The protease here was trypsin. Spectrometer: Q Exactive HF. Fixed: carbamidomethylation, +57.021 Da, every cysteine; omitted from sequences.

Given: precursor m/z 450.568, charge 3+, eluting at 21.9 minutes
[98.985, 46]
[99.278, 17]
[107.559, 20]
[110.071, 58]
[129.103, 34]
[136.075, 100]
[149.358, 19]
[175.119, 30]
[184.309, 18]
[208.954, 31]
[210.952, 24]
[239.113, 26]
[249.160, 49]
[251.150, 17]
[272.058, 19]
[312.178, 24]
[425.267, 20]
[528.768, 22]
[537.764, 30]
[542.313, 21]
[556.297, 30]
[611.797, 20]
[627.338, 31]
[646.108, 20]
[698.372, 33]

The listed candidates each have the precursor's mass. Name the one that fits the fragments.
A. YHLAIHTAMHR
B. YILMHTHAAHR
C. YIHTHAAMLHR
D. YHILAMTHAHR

Select C (YIHTHAAMLHR).

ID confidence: 99%
Peak annotations:
- 110.071: immonium H
- 136.075: immonium Y
- 175.119: y1
- 239.113: int(HT)
- 249.160: a2
- 251.150: int(IH)
- 312.178: y2
- 425.267: y3
- 528.768: y9-NH3++
- 556.297: y4
- 627.338: y5
- 698.372: y6